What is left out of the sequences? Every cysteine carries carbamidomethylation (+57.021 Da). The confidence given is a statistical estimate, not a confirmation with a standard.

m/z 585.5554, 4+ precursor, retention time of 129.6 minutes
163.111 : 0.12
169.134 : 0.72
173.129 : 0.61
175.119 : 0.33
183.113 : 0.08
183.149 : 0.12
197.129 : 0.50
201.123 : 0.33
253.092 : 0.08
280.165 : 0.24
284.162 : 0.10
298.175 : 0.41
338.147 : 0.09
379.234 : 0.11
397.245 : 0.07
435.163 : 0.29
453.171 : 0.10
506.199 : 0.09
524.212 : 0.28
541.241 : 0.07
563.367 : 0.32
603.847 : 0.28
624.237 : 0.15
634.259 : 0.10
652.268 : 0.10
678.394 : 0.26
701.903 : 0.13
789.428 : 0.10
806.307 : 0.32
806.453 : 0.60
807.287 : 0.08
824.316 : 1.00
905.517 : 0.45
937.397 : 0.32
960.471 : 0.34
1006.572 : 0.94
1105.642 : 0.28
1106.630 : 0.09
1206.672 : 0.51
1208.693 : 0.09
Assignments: 175.119 [y1] | 563.367 [y4] | 678.394 [y5] | 806.453 [y6] | 905.517 [y7] | 1006.572 [y8] | 1105.642 [y9] | 1206.672 [y10] | 603.847 [y10++] | 701.903 [y12++] | 338.147 [b3] | 453.171 [b4] | 524.212 [b5] | 652.268 [b6] | 824.316 [b8] | 937.397 [b9] | 789.428 [y6-NH3] | 435.163 [b4-H2O] | 506.199 [b5-H2O] | 634.259 [b6-H2O] | 806.307 [b8-H2O] | 807.287 [b8-NH3] | 169.134 [PV-CO internal] | 173.129 [VT-CO internal] | 183.113 [VT-H2O internal] | 197.129 [PV internal] | 201.123 [VT internal] | 253.092 [HD internal] | 280.165 [PVT-H2O internal] | 298.175 [PVT internal] | 397.245 [PVTV internal]
Assignment: EAHDAQGDIPVTVTVQDFLKR - 99%
Mods: none
Elemental formula: C102H163N29O34
Calculated mass: 2338.1917 Da
Explained intensity: 89%
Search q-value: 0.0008
Neutral mass: 2338.192 Da
Peptide ends: one end was not made by the enzyme

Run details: Protein digestion was performed with trypsin. The spectra were recorded on Q Exactive Plus.